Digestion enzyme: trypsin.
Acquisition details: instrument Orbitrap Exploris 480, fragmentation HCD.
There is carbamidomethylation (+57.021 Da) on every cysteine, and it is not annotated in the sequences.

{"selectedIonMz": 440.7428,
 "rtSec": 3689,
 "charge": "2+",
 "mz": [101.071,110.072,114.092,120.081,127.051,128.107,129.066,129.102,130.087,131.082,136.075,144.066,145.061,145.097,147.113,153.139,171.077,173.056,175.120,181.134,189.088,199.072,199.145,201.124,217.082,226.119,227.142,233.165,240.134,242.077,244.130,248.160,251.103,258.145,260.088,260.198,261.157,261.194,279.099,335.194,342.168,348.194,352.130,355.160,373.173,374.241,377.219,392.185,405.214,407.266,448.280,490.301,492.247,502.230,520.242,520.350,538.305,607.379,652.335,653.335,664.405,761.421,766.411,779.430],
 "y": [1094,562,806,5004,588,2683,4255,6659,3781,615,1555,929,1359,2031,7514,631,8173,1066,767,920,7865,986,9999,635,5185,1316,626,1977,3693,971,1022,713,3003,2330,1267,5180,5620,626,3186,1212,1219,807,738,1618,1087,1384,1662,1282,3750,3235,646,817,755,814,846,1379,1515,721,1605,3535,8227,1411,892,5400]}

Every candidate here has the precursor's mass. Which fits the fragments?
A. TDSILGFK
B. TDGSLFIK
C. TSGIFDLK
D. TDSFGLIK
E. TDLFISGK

B
Count the b and y ions that match: 4 for A, 8 for B, 4 for C, 5 for D and 4 for E.

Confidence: confident, 99%
Fragment assignments:
* 120.081 = immonium F
* 129.102 = y1-H2O
* 130.087 = y1-NH3
* 147.113 = y1
* 189.088 = a2
* 199.072 = b2-H2O
* 217.082 = b2
* 240.134 = int(GSL-H2O)
* 242.077 = int(DGS-H2O)
* 258.145 = int(GSL)
* 260.088 = int(DGS)
* 260.198 = y2
* 348.194 = int(SLF)
* 373.173 = int(DGSL)
* 374.241 = int(LFI)
* 405.214 = int(GSLF)
* 407.266 = y3
* 520.350 = y4
* 607.379 = y5
* 664.405 = y6
* 761.421 = y7-H2O
* 779.430 = y7